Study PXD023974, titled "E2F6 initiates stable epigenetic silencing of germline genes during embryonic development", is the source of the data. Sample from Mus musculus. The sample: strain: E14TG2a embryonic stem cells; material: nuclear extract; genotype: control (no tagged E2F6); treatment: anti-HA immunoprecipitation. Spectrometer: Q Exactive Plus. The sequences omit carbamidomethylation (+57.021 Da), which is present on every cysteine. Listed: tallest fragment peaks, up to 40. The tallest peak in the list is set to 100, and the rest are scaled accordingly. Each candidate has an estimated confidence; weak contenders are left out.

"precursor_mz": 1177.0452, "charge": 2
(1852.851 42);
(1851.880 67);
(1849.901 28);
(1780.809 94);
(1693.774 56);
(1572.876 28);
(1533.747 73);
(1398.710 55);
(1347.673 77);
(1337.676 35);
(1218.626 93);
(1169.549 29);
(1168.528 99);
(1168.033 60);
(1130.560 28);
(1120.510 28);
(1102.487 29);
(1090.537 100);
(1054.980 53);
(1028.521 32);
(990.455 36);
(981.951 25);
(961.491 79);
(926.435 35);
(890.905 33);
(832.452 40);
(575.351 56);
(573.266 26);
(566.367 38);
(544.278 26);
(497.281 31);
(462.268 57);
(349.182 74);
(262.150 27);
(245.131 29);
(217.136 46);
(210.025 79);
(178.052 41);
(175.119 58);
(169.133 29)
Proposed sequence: LMEQASCWEKEEQEILSSR (confidence 99%)
Calculated monoisotopic mass: 2352.0726 Da
Precursor error: +1.4 ppm
Intensity explained: 69%
Cleavages seen: 17 of 18
Protein: Histone acetyltransferase KAT6B (Kat6b, Q8BRB7)
Position in protein: 829-847
Observed mass: 2352.076 Da
Residues whose order the peaks leave open: Q13-E14
Annotated peaks:
m/z 1090.537: y9
m/z 1168.528: precursor-NH3 2+
m/z 1780.809: y14
m/z 1218.626: y10
m/z 961.491: y8
m/z 1347.673: y11
m/z 349.182: y3
m/z 1533.747: y12
m/z 1168.033: precursor-H2O 2+
m/z 175.119: y1
m/z 462.268: y4
m/z 1693.774: y13
m/z 575.351: y5
m/z 1054.980: y17 2+
m/z 217.136: a2
m/z 832.452: y7
m/z 990.455: y16 2+
m/z 926.435: y15 2+
m/z 890.905: y14 2+
m/z 245.131: b2
m/z 1120.510: y18 2+
m/z 262.150: y2
m/z 573.266: b5
m/z 981.951: y16-NH3 2+